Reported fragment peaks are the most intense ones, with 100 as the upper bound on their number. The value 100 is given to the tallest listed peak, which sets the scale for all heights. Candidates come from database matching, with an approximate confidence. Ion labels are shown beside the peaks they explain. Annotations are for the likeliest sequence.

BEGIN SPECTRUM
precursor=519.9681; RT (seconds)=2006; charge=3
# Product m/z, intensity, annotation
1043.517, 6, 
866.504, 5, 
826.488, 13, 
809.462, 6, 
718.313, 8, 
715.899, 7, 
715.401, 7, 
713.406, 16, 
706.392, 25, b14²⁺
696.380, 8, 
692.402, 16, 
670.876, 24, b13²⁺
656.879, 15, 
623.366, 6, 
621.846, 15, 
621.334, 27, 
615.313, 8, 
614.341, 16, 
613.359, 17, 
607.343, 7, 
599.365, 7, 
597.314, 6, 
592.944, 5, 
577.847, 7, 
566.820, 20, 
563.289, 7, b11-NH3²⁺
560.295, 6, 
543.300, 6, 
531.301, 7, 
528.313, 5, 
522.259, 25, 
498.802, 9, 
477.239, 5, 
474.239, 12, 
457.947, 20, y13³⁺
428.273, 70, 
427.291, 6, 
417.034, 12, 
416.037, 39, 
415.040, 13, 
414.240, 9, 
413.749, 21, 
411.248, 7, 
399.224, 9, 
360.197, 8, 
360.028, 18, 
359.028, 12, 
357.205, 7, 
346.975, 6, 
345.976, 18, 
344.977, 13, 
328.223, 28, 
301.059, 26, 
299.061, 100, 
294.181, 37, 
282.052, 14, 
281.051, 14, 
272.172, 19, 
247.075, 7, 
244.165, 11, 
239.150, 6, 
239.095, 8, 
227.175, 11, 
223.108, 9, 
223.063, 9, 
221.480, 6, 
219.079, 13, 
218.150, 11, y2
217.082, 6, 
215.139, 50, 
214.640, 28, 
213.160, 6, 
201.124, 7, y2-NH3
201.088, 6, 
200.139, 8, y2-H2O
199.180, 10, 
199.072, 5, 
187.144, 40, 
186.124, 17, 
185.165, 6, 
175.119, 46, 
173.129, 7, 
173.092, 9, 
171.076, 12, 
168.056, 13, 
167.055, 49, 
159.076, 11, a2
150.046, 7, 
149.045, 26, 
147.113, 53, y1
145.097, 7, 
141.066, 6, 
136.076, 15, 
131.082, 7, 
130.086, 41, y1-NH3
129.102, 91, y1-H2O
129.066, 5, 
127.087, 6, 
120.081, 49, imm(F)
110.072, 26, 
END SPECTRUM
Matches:
1. ADGGFRPSRVVVVAK (confidence 60%)
2. something unlisted (confidence 40%)
Measured neutral mass: 1556.882 Da
Likely interfering peptide: TLLVADPRR (2+), giving y1 175.119, b2 215.139, b3 328.223, b4 427.291, y3 428.273, y4 543.300, b6 613.359, y5 614.341, y6 713.406, y7 826.488, b8 866.504

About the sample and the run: The sample derives from Homo sapiens. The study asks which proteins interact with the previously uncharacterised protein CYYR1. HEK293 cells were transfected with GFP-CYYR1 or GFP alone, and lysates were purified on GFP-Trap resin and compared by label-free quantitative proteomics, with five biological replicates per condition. Conditions of this sample: strain: HEK293; material: cell lysate; extract: GFP-Trap affinity pull-down. The proteins underwent trypsin digestion. Acquired on Q Exactive HF-X with HCD.